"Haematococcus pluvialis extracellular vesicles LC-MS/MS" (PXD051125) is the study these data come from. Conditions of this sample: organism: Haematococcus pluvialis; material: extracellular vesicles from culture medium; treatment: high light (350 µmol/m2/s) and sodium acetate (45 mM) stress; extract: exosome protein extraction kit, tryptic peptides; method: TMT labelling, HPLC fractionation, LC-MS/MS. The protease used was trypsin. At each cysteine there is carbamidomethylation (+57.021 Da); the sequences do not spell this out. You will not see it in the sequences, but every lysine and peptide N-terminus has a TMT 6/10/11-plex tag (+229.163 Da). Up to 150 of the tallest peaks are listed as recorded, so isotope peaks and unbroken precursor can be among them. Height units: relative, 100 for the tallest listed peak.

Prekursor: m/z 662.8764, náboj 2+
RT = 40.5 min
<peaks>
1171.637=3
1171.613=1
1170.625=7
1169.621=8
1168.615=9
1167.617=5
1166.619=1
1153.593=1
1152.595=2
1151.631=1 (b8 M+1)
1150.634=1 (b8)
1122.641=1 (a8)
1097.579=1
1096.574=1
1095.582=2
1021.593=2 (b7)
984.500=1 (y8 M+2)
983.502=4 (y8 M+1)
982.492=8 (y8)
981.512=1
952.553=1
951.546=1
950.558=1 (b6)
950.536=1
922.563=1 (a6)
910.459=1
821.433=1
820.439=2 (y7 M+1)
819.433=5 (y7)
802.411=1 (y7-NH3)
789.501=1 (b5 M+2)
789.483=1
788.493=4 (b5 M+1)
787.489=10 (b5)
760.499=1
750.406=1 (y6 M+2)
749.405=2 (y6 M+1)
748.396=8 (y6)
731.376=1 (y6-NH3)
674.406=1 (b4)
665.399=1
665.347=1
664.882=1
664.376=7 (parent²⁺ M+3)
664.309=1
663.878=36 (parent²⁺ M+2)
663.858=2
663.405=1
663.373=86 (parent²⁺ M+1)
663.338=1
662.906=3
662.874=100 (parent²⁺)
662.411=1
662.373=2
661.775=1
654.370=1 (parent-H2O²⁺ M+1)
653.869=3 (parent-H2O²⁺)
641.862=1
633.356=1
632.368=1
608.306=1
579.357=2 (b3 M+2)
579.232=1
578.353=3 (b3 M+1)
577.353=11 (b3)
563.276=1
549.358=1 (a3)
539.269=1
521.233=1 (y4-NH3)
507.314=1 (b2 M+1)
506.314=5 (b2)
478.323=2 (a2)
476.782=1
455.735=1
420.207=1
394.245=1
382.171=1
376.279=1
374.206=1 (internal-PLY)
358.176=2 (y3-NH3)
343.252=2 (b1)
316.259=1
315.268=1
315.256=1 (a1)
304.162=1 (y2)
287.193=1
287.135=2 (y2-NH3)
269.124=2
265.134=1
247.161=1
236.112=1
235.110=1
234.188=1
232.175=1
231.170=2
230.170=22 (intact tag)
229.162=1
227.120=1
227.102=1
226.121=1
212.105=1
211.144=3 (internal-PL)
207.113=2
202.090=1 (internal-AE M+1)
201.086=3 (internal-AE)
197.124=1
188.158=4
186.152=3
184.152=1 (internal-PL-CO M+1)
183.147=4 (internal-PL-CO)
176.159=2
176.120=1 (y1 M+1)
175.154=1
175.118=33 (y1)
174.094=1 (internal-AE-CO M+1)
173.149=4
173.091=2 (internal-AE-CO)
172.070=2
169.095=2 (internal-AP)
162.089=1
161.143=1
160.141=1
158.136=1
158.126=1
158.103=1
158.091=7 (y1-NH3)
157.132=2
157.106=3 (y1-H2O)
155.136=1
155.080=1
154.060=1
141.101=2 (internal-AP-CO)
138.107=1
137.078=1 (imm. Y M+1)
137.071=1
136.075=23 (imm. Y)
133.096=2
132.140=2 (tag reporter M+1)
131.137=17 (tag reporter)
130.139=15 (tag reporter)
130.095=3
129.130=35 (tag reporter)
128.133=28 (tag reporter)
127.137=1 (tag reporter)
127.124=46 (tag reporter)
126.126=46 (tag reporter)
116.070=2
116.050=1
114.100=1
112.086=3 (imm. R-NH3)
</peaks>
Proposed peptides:
1) LYAPLYAER, probability 99%
Mods: only the fixed ones
Elemental formula: C60[13C]4H98N13[15N]O16
Calculated monoisotopic mass: 1323.7390 Da
Precursor error: -0.6 ppm
Backbone bonds with an ion: 8 of 8
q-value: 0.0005
Measured neutral mass: 1323.738 Da